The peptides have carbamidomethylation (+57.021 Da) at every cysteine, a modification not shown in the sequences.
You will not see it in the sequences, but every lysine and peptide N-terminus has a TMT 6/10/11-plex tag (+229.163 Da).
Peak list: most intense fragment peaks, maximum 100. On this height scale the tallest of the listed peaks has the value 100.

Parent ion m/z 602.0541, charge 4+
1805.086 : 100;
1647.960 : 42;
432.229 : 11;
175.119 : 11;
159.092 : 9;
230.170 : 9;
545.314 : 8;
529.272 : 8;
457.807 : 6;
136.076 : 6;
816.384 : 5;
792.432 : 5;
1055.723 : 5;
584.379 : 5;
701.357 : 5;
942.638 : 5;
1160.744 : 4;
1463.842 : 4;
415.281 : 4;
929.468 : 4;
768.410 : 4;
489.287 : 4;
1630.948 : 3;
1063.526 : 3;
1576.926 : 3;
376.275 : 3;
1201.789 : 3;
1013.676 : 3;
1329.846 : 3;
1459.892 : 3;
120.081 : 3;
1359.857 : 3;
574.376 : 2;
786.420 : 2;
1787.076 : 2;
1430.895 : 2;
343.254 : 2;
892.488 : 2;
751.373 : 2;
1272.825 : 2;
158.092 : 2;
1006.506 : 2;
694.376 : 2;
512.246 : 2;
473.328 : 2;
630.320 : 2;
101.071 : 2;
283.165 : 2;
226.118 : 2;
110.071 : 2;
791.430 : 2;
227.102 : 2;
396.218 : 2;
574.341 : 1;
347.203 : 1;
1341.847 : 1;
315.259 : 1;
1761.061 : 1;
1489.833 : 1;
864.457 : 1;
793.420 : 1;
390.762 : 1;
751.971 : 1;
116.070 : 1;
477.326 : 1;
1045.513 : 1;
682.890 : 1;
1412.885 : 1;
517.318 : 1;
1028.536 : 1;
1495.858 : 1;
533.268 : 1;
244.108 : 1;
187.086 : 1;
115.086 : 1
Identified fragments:
y1+ 175.119
y4+ 529.272
y5+ 630.320
y6+ 701.357
y7+ 816.384
y8+ 929.468
y9+ 1028.536
b2+ 432.229
b3+ 545.314
b6+ 786.420
b8+ 1006.506
b9+ 1063.526
y1-NH3+ 158.092
y4-NH3+ 512.246
b6-H2O+ 768.410
b9-H2O+ 1045.513
a3+ 517.318
imm(Q) 101.071
imm(Y) 136.076
imm(W) 159.092
whole tag 230.170
Best match: SDLGPSYGGWQVLDATPQER, 0.99
PTMs: only the fixed ones
Theoretical neutral mass: 2404.1862 Da
Share of listed intensity explained: 27%
Cleavages seen: 12 of 19
Protein: Protein-glutamine gamma-glutamyltransferase E (TGM3, Q08188)
Taxon: Homo sapiens
Residues the ladder does not order: S1-D2, G4-S6, Y7-G8, W10-Q11, P17-E19

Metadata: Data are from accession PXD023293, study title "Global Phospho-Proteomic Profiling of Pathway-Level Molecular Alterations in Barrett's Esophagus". Organism: Homo sapiens. Experimental condition: material: esophageal biopsy; multiplexed: Barrett's esophagus, paired adjacent normal and non-Barrett's control biopsies. The enzyme used for digestion was trypsin. Spectra from Q Exactive HF-X. The peak lists were processed by MaxQuant, which moves fragments of known charge to their 1+ m/z.